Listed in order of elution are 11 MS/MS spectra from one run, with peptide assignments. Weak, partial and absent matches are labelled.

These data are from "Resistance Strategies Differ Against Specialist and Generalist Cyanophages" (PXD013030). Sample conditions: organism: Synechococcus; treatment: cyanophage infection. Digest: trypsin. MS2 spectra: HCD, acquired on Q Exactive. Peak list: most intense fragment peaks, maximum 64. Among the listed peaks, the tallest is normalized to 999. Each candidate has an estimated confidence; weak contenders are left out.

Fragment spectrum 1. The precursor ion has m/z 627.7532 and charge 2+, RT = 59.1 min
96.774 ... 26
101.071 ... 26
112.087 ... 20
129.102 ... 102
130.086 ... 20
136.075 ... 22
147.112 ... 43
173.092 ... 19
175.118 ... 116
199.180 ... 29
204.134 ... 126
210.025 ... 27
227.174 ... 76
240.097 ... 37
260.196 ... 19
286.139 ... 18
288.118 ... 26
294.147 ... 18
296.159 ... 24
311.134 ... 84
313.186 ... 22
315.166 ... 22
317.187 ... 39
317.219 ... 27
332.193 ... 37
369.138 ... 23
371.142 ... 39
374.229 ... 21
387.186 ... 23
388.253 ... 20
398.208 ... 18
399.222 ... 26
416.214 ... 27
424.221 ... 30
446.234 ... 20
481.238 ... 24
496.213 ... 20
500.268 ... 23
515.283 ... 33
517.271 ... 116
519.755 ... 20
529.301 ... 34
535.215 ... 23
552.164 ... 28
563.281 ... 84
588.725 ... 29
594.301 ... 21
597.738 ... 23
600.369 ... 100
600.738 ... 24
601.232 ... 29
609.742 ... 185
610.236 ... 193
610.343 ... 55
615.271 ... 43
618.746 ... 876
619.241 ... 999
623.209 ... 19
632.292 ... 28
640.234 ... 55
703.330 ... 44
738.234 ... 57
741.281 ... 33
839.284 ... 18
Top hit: QGAAADADAEAAR and a calcium ion in place of two protons (+37.947 Da), position not fixed by the fragments, 90%
Fragment annotation: 101.071 -> a1; 112.087 -> imm. R-NH3; 175.118 -> y1; 240.097 -> b3-NH3; 311.134 -> b4-NH3; 446.234 -> y4; 517.271 -> y5; 535.215 -> y11^2; 552.164 -> b6; 615.271 -> y6-NH3; 618.746 -> precursor-H2O^2; 619.241 -> precursor-NH3^2; 623.209 -> b7; 632.292 -> y6; 703.330 -> y7; 738.234 -> b8; 839.284 -> y8-NH3

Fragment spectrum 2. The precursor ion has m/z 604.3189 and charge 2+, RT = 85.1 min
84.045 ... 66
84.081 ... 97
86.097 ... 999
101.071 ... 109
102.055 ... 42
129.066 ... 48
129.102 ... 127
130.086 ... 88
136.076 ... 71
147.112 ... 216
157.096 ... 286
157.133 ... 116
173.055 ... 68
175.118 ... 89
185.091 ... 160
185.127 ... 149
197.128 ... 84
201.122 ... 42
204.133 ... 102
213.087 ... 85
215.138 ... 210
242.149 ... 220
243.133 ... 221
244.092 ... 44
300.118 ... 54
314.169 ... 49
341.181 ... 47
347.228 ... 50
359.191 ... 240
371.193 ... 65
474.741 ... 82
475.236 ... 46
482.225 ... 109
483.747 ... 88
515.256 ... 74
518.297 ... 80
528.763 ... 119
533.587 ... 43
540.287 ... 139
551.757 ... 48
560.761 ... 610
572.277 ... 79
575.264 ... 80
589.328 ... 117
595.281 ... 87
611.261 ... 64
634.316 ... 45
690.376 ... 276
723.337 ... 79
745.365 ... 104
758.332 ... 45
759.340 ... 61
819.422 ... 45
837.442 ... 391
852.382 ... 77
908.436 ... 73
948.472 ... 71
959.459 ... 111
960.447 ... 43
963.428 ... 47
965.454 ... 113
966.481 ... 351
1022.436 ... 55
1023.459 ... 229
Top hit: GAIEFTAK[Carbamidomethyl]EGK, 60%; alternatively GAIEFTAKE[Carbamidomethyl]GK, 15%
Localization is not certain.
Fragment annotation, taking the likeliest candidate: 84.045 -> imm. E-H2O; 84.081 -> imm. K-NH3; 86.097 -> imm. L/I; 101.071 -> a2; 102.055 -> imm. E; 129.066 -> b2; 129.102 -> y1-H2O; 130.086 -> y1-NH3; 147.112 -> y1; 157.133 -> int(AI-CO); 185.127 -> int(AI); 204.133 -> y2; 215.138 -> int(IE-CO); 242.149 -> b3; 243.133 -> int(IE); 314.169 -> int(AIE); 371.193 -> b4; 474.741 -> y8-H2O^2; 475.236 -> y8-NH3^2; 483.747 -> y8^2; 518.297 -> y4; 540.287 -> y9^2; 589.328 -> y5; 690.376 -> y6; 837.442 -> y7; 948.472 -> y8-H2O; 966.481 -> y8

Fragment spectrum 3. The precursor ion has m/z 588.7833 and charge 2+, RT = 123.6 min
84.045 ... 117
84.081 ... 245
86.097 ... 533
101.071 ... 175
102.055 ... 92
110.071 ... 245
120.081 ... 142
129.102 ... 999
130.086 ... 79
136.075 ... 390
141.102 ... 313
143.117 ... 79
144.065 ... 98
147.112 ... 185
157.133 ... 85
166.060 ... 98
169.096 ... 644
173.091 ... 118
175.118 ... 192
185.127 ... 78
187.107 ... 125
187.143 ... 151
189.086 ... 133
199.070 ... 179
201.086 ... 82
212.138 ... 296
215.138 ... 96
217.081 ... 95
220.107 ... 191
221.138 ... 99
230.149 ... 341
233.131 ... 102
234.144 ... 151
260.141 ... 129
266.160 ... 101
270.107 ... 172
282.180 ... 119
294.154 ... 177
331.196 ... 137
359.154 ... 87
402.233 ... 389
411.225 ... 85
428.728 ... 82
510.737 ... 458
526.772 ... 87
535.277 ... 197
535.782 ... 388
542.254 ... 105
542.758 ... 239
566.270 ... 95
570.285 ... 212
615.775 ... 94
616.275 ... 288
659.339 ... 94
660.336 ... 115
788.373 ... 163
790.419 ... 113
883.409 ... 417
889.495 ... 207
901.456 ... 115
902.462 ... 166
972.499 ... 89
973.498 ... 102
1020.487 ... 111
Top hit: [Carbamidomethyl]-VHGMFWQSK, 45%
Fragment annotation: 84.045 -> imm. Q-NH3; 84.081 -> imm. K-NH3; 101.071 -> imm. Q; 110.071 -> imm. H; 120.081 -> imm. F; 129.102 -> a1; 130.086 -> y1-NH3; 147.112 -> y1; 234.144 -> y2; 266.160 -> a2; 294.154 -> b2; 510.737 -> y8^2; 883.409 -> y7

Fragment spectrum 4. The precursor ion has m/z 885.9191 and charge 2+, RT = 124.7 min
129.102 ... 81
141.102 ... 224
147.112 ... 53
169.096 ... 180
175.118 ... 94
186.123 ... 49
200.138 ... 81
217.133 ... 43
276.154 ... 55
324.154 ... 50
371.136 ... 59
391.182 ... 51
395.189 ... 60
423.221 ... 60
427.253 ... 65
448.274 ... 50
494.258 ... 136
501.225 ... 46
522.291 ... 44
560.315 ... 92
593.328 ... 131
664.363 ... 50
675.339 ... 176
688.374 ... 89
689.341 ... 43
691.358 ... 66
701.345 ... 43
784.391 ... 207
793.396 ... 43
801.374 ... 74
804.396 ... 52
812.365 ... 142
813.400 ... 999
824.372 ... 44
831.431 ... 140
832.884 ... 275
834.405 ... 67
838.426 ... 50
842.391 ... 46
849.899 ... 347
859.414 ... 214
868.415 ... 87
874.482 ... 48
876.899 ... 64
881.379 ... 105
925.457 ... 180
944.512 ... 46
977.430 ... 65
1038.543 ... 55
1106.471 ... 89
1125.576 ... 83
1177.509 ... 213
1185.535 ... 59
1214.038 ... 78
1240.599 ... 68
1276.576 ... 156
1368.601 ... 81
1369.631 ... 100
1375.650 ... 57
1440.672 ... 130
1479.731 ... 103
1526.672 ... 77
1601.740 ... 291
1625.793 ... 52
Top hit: APPEVVAEC[Carbamidomethyl]QANLDEK at M+1, 99%
PTMs: carbamidomethylation on C9; Chemical formula: C74H120N20O28S
Fragment annotation: 129.102 -> y1-H2O; 141.102 -> a2; 147.112 -> y1; 169.096 -> b2; 276.154 -> y2; 324.154 -> int(PPE); 391.182 -> y3; 395.189 -> b4; 423.221 -> int(PPEV); 494.258 -> b5; 522.291 -> int(PPEVV); 593.328 -> b6; 664.363 -> b7; 689.341 -> y6; 801.374 -> y14^2; 849.899 -> y15^2; 876.899 -> precursor-NH3^2; 977.430 -> y8; 1106.471 -> y9; 1177.509 -> y10; 1276.576 -> y11; 1375.650 -> y12; 1601.740 -> y14

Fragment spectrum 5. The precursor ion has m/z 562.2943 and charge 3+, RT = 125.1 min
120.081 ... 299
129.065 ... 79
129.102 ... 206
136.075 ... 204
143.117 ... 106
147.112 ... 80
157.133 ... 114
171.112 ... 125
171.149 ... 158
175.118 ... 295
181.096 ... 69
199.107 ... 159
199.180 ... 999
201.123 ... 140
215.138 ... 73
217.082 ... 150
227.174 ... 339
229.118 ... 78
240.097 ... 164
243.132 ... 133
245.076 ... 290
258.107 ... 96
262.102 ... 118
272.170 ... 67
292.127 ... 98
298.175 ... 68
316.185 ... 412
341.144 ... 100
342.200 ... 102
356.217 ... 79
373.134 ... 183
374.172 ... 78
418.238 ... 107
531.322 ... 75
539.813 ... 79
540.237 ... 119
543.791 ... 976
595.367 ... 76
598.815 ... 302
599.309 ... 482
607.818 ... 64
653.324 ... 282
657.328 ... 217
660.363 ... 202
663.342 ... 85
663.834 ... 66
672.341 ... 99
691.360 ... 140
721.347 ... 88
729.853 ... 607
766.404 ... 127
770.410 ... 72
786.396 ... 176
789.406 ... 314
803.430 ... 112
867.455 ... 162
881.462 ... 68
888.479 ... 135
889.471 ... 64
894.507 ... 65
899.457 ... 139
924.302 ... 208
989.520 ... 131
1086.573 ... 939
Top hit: unidentified

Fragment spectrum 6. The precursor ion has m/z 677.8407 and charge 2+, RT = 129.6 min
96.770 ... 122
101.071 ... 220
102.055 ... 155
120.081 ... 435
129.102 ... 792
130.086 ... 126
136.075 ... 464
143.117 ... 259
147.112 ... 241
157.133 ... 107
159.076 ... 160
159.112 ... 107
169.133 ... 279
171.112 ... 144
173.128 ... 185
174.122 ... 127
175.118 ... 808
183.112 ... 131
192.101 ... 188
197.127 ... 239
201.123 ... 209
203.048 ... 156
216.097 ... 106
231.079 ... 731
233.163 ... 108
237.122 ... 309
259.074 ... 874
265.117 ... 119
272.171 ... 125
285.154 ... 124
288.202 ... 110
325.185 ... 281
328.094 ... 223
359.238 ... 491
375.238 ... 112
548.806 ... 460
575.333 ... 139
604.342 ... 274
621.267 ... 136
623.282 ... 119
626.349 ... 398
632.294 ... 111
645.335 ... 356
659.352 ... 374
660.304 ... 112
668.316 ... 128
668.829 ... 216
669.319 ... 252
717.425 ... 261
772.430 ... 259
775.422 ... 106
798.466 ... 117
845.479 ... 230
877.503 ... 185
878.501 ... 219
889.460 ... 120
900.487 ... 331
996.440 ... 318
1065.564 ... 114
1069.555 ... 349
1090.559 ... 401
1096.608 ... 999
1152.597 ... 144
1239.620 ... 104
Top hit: M[Oxidation]E[Dehydrated]PVQINADAIR, 90%
PTMs: oxidation on M1 and dehydration on E2; Chemical formula: C57H95N17O19S
Fragment annotation: 101.071 -> imm. Q; 175.118 -> y1; 231.079 -> a2; 259.074 -> b2; 288.202 -> y2; 325.185 -> int(PVQ); 359.238 -> y3; 548.806 -> y10^2; 668.829 -> precursor-H2O^2; 772.430 -> y7; 900.487 -> y8; 996.440 -> b9; 1096.608 -> y10

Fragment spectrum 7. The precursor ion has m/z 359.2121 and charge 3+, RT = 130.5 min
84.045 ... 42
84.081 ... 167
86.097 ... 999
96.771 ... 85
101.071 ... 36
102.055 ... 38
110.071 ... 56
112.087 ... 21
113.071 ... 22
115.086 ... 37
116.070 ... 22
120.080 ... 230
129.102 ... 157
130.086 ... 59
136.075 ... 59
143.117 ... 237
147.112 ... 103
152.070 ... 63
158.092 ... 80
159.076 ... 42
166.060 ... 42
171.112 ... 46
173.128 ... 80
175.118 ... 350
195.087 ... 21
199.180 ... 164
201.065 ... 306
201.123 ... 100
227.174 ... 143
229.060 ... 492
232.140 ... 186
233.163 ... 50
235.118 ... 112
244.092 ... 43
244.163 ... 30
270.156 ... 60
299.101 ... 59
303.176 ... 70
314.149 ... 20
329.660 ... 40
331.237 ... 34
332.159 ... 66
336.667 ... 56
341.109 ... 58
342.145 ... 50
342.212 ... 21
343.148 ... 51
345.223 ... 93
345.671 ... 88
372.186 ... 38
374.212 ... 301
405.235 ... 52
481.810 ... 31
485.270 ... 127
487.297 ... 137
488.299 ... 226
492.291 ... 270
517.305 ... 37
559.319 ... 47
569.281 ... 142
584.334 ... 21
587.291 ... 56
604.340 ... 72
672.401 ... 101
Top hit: KN[Deamidated]QLVFIGR, 90%; alternatively KNQ[Deamidated]LVFIGR, 5%
Localization is not certain.
PTMs: deamidation on N2; Chemical formula: C49H82N14O13
Fragment annotation, taking the likeliest candidate: 84.045 -> imm. Q-NH3; 84.081 -> imm. K-NH3; 86.097 -> imm. L/I; 101.071 -> imm. Q; 112.087 -> imm. R-NH3; 120.080 -> imm. F; 158.092 -> y1-NH3; 175.118 -> y1; 232.140 -> y2; 345.223 -> y3; 372.186 -> b3; 485.270 -> b4; 492.291 -> y4; 584.334 -> b5

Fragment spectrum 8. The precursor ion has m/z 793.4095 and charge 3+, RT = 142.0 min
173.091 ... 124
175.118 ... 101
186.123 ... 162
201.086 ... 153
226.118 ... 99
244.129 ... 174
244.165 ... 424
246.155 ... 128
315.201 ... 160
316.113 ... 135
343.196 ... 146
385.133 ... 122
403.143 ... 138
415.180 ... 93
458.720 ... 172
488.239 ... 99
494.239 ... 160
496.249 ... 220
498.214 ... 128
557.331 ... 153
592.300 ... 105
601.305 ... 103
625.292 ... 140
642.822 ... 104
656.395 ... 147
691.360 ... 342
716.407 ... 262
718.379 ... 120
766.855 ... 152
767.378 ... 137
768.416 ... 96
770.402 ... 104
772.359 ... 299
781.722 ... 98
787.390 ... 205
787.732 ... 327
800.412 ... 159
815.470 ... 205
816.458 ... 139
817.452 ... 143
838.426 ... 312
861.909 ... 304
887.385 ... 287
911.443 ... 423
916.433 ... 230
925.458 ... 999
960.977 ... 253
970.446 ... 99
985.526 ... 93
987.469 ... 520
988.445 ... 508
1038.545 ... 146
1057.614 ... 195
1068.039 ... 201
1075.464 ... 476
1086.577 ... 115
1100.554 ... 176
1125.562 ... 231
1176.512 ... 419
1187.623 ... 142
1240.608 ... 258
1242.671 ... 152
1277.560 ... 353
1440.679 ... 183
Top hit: KDTLVVGDDTFTTK[Carbamidomethyl]NLEEAPK, 90%
PTMs: carbamidomethylation on K14; Chemical formula: C103H168N26O38
Fragment annotation: 173.091 -> b3^2; 226.118 -> b2-H2O; 244.129 -> b2; 244.165 -> y2; 315.201 -> y3; 557.331 -> b5; 656.395 -> b6; 718.379 -> y12^2; 767.378 -> y13-NH3^2; 787.732 -> precursor-NH3^3; 800.412 -> y7; 861.909 -> y15^2; 911.443 -> y16^2; 925.458 -> b9-H2O; 960.977 -> y17^2; 985.526 -> y8; 1086.577 -> y9; 1125.562 -> y20^2; 1187.623 -> y10

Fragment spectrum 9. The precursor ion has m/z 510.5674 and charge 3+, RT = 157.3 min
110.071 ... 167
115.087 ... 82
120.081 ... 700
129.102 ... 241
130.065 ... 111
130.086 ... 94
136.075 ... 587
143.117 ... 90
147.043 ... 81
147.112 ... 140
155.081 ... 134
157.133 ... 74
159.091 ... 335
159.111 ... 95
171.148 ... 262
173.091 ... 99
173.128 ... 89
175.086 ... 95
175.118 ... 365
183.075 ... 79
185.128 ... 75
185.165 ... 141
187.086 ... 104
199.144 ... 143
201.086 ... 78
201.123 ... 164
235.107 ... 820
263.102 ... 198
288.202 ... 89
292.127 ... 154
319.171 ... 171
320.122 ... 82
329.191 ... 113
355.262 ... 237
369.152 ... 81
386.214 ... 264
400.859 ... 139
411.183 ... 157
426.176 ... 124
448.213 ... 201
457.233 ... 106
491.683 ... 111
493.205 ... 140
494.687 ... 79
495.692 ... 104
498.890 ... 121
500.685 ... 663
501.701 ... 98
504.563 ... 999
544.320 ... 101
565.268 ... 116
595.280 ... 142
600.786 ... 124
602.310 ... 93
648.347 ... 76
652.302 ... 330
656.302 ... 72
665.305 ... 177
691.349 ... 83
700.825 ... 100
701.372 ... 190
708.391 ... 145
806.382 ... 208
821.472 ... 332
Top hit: EAEAAEALYQQIR plus a calcium ion in place of two protons (+37.947 Da), site not determined, 60%
Fragment annotation: 136.075 -> imm. Y; 173.091 -> a2; 175.118 -> y1; 183.075 -> b2-H2O; 201.086 -> b2; 288.202 -> y2; 400.859 -> y10^3; 504.563 -> precursor-H2O^3; 544.320 -> y4; 565.268 -> y9^2; 600.786 -> y10^2; 656.302 -> y11-H2O^2; 665.305 -> y11^2; 700.825 -> y12^2

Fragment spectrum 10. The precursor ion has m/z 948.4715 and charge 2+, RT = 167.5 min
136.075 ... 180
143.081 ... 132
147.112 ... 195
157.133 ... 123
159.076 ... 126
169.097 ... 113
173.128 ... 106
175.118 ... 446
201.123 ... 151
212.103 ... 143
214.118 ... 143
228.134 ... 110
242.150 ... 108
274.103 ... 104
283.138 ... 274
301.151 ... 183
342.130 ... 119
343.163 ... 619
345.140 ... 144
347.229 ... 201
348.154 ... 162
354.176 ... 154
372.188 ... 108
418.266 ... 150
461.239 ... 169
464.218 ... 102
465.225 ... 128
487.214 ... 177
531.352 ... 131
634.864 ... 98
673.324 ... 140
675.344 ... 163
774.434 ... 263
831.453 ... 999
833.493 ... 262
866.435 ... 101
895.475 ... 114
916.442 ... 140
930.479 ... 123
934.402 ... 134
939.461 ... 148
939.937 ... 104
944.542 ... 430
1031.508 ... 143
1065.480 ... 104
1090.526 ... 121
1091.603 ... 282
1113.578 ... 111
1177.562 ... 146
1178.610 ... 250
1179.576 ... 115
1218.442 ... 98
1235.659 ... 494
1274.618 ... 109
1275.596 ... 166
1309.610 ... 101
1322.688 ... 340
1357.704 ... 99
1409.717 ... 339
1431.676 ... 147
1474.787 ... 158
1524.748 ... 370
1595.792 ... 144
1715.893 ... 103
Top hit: AAASADSSGSFIGGGELASLK, 75%
Fragment annotation: 143.081 -> b2; 147.112 -> y1; 159.076 -> int(AS); 173.128 -> int(SL-CO); 201.123 -> int(SL); 214.118 -> b3; 228.134 -> int(IGG); 274.103 -> int(SAD); 283.138 -> b4-H2O; 301.151 -> b4; 345.140 -> int(ASAD); 347.229 -> y3; 354.176 -> b5-H2O; 372.188 -> b5; 418.266 -> y4; 487.214 -> b6; 531.352 -> y5; 774.434 -> y8; 831.453 -> y9; 939.461 -> precursor-H2O^2; 944.542 -> y10; 1065.480 -> b12; 1091.603 -> y11; 1235.659 -> y13; 1322.688 -> y14; 1409.717 -> y15; 1524.748 -> y16; 1595.792 -> y17

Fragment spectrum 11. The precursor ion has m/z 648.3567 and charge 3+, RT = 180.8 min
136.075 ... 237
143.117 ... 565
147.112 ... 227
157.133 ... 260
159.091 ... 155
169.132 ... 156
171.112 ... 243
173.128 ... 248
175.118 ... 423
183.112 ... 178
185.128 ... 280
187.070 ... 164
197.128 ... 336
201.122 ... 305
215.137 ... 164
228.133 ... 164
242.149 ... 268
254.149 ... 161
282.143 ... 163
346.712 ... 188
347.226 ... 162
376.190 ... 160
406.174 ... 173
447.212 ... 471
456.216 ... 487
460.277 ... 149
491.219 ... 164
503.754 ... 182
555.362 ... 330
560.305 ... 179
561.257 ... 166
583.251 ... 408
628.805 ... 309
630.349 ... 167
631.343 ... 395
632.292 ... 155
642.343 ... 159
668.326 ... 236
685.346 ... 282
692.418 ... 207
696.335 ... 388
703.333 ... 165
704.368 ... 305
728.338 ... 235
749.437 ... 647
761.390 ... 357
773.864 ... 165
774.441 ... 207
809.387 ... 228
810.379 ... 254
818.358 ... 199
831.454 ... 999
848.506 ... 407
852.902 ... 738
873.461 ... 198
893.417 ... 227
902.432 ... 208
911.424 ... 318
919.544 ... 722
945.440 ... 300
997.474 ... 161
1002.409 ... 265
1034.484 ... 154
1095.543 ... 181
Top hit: M[Oxidation]GGLPE[Dehydrated]INTIAVGHGPLLR, 65%; alternatively M[Oxidation]GGLPEINT[Dehydrated]IAVGHGPLLR, 15%
Localization is not certain.
Fragment annotation, taking the likeliest candidate: 175.118 -> y1; 228.133 -> int(GGL); 346.712 -> y6^2; 460.277 -> y9^2; 555.362 -> y5; 583.251 -> b6; 692.418 -> y6; 696.335 -> b7; 749.437 -> y7; 810.379 -> b8; 848.506 -> y8; 893.417 -> b9-H2O; 911.424 -> b9; 919.544 -> y9; 1095.543 -> b11